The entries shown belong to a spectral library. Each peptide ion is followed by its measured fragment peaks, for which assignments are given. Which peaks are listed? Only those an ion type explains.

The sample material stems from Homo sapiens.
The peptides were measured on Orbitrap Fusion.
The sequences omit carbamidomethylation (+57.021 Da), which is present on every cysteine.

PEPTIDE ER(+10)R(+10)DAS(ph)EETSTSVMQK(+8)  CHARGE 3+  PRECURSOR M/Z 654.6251
1. pk 137.11 45 y1-H2O
2. pk 155.12 20 y1
3. pk 265.17 8 y2-H2O
4. pk 266.16 15 y2-NH3
5. pk 283.18 10 y2
6. pk 289.15 15 b4^2
7. pk 359.18 17 b6-H3PO4^2
8. pk 414.22 10 y3
9. pk 423.70 10 b7-H3PO4^2
10. pk 488.22 8 b8-H3PO4^2
11. pk 621.96 100 prec-H3PO4^3
12. pk 648.61 9 prec-H2O^3
13. pk 676.29 16 b12-H3PO4^2
14. pk 716.28 16 b12-H2O^2
15. pk 725.82 28 b13-H3PO4^2
16. pk 765.81 7 b13-H2O^2
17. pk 791.34 23 b14-H3PO4^2
18. pk 855.37 15 b15-H3PO4^2
19. pk 889.44 8 y8
Estimated confidence: confident, 99%

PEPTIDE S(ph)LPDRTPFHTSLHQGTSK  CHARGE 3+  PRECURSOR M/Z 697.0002
1. pk 129.10 13 y1-H2O
2. pk 147.11 5 y1
3. pk 183.11 6 b2-H3PO4
4. pk 185.09 5 internal PD-CO
5. pk 213.09 14 internal PD
6. pk 234.14 5 y2
7. pk 392.21 6 y4
8. pk 479.75 4 y9^2
9. pk 517.26 14 b9-H3PO4^2
10. pk 520.27 8 y5
11. pk 548.28 8 y10^2
12. pk 567.79 9 b10-H3PO4^2
13. pk 603.64 25 y16^3
14. pk 652.33 15 b6-H3PO4
15. pk 657.33 12 y6
16. pk 664.34 100 prec-H3PO4^3
17. pk 667.85 5 b12-H3PO4^2
18. pk 714.36 5 internal PDRTPF
19. pk 736.37 6 b13-H3PO4^2
20. pk 770.41 5 y7
21. pk 798.92 5 y14^2
22. pk 857.45 21 y8
23. pk 895.95 10 y16-H2O^2
24. pk 896.46 37 b8-H3PO4
25. pk 904.96 34 y16^2
26. pk 958.50 22 y9
27. pk 994.44 4 b8
Estimated confidence: confident, 98%